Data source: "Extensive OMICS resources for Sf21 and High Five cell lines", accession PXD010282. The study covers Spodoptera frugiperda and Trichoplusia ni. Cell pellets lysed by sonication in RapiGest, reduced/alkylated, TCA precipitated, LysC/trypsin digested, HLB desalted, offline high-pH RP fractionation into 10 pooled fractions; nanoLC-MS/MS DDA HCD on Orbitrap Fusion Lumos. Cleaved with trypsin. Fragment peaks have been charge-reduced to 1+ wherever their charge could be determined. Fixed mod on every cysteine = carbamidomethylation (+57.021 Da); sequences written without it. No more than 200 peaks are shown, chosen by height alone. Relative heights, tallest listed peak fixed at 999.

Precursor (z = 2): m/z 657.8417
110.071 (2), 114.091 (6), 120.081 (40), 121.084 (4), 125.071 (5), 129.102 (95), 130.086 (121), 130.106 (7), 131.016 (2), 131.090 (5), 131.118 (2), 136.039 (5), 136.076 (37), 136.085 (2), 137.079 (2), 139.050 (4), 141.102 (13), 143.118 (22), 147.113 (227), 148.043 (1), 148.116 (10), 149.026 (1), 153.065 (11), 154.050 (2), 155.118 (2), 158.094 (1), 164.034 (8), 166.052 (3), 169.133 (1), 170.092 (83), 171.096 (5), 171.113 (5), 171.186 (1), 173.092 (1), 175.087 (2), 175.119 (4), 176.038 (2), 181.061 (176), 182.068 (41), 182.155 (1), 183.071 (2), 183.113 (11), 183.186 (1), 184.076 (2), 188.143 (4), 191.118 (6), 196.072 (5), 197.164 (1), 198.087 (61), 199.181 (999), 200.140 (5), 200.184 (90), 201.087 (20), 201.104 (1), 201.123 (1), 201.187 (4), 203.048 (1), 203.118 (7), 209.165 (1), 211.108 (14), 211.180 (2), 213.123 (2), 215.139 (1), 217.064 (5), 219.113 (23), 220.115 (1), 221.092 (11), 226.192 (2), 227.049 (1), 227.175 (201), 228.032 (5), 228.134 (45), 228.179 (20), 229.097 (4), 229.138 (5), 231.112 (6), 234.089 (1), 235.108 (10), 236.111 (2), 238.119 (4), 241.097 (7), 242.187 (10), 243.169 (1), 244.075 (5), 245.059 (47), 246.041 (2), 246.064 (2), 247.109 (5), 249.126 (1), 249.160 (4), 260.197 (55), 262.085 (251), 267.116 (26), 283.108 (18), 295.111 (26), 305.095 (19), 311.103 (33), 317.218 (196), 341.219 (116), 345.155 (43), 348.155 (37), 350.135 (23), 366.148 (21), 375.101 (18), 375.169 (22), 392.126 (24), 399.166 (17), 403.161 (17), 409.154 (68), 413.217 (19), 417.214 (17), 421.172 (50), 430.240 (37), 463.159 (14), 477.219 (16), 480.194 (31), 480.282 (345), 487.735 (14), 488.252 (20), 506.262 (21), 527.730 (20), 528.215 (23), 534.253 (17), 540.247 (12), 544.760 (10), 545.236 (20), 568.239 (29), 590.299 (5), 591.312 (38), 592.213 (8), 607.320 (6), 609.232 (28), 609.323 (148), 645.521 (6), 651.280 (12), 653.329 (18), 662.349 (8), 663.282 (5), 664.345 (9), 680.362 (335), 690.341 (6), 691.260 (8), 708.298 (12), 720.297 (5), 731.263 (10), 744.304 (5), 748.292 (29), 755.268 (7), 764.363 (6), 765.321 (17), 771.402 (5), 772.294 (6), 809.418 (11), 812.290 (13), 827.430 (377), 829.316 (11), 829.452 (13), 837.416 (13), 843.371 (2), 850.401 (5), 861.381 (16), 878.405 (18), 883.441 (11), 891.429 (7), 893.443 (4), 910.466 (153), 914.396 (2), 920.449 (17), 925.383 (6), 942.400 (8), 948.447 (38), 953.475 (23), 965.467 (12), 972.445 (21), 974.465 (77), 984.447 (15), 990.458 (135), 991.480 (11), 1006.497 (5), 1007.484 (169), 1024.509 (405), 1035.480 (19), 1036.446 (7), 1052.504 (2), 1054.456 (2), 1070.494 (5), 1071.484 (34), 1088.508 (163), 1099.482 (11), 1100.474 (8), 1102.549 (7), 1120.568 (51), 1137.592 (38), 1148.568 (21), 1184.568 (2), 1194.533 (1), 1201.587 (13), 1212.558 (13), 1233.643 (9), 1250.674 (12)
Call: LINM(+15.99)FAEYGIK
Conf.: confident
PTMs: oxidation on M4 | Theoretical neutral mass: 1313.6690 Da | Precursor mass error: -0.1 ppm | Explained intensity: 72%
Peak annotations:
y1 +K: 147.113
y2 +I: 260.197
y3 +G: 317.218
y4 +Y: 480.282
y5 +E: 609.323
y6 +A: 680.362
y7 +F: 827.430
y8 +M(+15.99): 974.465
y8++: 487.735
y9 +N: 1088.508
y9++: 544.760
y10 +I: 1201.587
b2 +LI: 227.175
b3 +N: 341.219
b4 +M(+15.99): 488.252
y1-H2O: 129.102
y1-NH3: 130.086
y2-H2O: 242.187
y2-NH3: 243.169
y5-H2O: 591.312
y6-H2O: 662.349
y7-H2O: 809.418
y8-CH4SO: 910.466
y9-CH4SO: 1024.509
y9-H2O: 1070.494
y9-NH3: 1071.484
y10-CH4SO: 1137.592
y10-NH3: 1184.568
b2-H2O: 209.165
b7-CH4SO: 771.402
a2: 199.181
int(GI-CO): 143.118
int(GI): 171.113
int(AE-CO): 173.092
int(FA-CO): 191.118
int(IN-CO): 200.140
int(AE): 201.087
int(FA): 219.113
int(YG): 221.092
int(IN): 228.134
int(NM(+15.99)-CO): 234.089
int(NM(+15.99)): 262.085
int(M(+15.99)F-CO): 267.116
int(M(+15.99)F): 295.111
int(FAE): 348.155
int(EYG): 350.135
int(M(+15.99)FA): 366.148
int(INM(+15.99)): 375.169
int(NM(+15.99)F): 409.154
int(AEYG): 421.172
int(NM(+15.99)FA): 480.194
imm(F): 120.081
imm(Y): 136.076
imm(F) isotope: 121.084
y1-H2O isotope: 130.106
y1-NH3 isotope: 131.090
imm(Y) isotope: 137.079
y1 isotope: 148.116
a2 isotope: 200.184
int(FA) isotope: 220.115
b2 isotope: 228.179
int(IN) isotope: 229.138